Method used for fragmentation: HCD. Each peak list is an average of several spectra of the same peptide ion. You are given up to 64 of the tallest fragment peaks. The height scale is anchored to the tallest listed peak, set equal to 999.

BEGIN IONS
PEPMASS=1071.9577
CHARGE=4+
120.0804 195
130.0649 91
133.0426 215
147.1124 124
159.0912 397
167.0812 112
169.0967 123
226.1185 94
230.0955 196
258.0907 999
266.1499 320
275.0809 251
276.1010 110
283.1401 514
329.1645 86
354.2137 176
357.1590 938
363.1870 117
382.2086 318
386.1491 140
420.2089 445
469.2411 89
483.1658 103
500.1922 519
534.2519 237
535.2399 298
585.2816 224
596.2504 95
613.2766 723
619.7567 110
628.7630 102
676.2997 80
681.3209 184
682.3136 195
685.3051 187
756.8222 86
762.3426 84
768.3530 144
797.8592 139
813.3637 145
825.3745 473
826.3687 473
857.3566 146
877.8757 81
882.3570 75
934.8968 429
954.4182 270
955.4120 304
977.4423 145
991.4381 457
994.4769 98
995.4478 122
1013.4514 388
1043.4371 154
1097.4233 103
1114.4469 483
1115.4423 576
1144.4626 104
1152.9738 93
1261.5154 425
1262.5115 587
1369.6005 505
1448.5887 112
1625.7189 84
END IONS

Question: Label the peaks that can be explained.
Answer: 120.0804 imm. F | 133.0426 imm. C(cam) | 147.1124 y1+ | 159.0912 imm. W | 169.0967 int. PA | 226.1185 int. PGA | 230.0955 a2+ | 258.0907 b2+ | 275.0809 int. C(cam)N | 283.1401 int. PAN | 329.1645 a3+ | 357.1590 b3+ | 363.1870 y3+ | 382.2086 int. PANV | 386.1491 int. PGAC(cam) | 420.2089 y4+ | 469.2411 int. PANVS | 500.1922 int. PGAC(cam)N | 534.2519 y5+ | 613.2766 int. PGAC(cam)NI | 619.7567 b11-H2O++ | 628.7630 b11++ | 676.2997 b12-H2O++ | 681.3209 y6+ | 685.3051 b12++ | 762.3426 b14++ | 768.3530 y7+ | 797.8592 b15++ | 825.3745 y8+ | 826.3687 y8+ M+1 | 877.8757 b16++ | 934.8968 b17++ | 954.4182 y9+ | 955.4120 y9+ M+1 | 991.4381 b18++ | 1097.4233 y10-NH3+ | 1114.4469 y10+ | 1115.4423 y10+ M+1 | 1261.5154 y11+ | 1262.5115 y11+ M+1 | 1369.6005 b12+

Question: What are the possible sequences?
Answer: PC(cam)VPPSC(cam)HGYTLPGAC(cam)NIPANVSNC(cam)NWFC(cam)EGSFNGSEK - firm